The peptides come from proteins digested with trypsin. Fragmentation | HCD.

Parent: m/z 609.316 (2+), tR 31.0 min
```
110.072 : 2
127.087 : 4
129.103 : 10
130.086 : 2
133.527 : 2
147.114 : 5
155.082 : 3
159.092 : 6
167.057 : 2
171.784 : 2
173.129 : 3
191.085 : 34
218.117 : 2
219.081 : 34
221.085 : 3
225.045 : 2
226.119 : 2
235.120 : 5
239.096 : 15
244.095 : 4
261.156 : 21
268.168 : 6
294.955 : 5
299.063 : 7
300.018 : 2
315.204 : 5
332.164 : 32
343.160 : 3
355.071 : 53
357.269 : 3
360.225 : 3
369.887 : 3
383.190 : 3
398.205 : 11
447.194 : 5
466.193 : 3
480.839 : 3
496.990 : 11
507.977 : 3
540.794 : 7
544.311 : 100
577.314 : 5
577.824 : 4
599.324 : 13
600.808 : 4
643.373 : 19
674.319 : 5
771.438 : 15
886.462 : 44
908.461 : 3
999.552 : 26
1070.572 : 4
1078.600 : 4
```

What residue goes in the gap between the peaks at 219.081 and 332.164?
With a residue mass of 113.084, leucine or isoleucine (L/I) matches the gap of 113.083.

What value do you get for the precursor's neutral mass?
Subtract 1.00728 from the m/z and multiply the result by 2: 1216.617 Da.

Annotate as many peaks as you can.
{"147.114": "y1", "261.156": "y2", "360.225": "y3", "544.311": "y5", "643.373": "y6", "771.438": "y7", "886.462": "y8", "999.552": "y9", "1070.572": "y10", "219.081": "b2", "332.164": "b3", "447.194": "b4", "674.319": "b6", "129.103": "y1-18", "130.086": "y1-17", "155.082": "b2-64", "268.168": "b3-64", "383.190": "b4-64", "191.085": "a2", "577.314": "prec-64^2", "600.808": "prec-17^2", "244.095": "internal-DQ", "343.160": "internal-DQV", "398.205": "internal-PSVN"}

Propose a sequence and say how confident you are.
M(+15.99)ALDQVPSVNK (prob. 0.99)